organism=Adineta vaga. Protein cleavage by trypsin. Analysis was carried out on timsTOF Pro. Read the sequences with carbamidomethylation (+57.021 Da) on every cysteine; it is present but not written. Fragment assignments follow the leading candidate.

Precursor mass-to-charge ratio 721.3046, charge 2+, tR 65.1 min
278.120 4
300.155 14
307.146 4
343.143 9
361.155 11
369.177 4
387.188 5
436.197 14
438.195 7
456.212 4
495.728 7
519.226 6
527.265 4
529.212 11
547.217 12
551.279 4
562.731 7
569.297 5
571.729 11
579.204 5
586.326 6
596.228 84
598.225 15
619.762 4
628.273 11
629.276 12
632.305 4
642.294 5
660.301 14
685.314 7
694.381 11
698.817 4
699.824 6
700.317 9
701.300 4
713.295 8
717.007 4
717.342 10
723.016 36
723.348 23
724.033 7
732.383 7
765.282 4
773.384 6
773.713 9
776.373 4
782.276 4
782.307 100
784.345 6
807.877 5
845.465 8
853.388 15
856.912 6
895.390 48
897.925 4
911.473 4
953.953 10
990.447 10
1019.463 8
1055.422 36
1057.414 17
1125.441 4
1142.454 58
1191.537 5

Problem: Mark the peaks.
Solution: {"436.197": "y3 +CTR", "596.228": "y4 +C", "782.307": "y5 +W", "895.390": "y6 +L", "1055.422": "y7 +C", "1142.454": "y8 +S", "571.729": "y8 2+", "628.273": "y9 2+ +L", "300.155": "b3 +DAL", "387.188": "b4 +S", "547.217": "b5 +C", "660.301": "b6 +L", "579.204": "y4-NH3", "765.282": "y5-NH3", "562.731": "y8-H2O 2+", "619.762": "y9-NH3 2+", "369.177": "b4-H2O", "529.212": "b5-H2O", "642.294": "b6-H2O", "519.226": "a5", "632.305": "a6", "343.143": "internal-LSC-H2O", "361.155": "internal-LSC"}

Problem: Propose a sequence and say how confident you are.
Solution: DALSCLWCCTR
Confidence: almost certain
Not ruled out: n/a

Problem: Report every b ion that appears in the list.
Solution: b3, b4, b5 and b6.

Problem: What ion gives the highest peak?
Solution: Ion y5 is the peak at m/z 782.307: the last 5 residues (WCCTR), charge 1+.

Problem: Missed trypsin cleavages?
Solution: None were missed.

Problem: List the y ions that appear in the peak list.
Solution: y3, y4, y5, y6, y7, y8 and y9.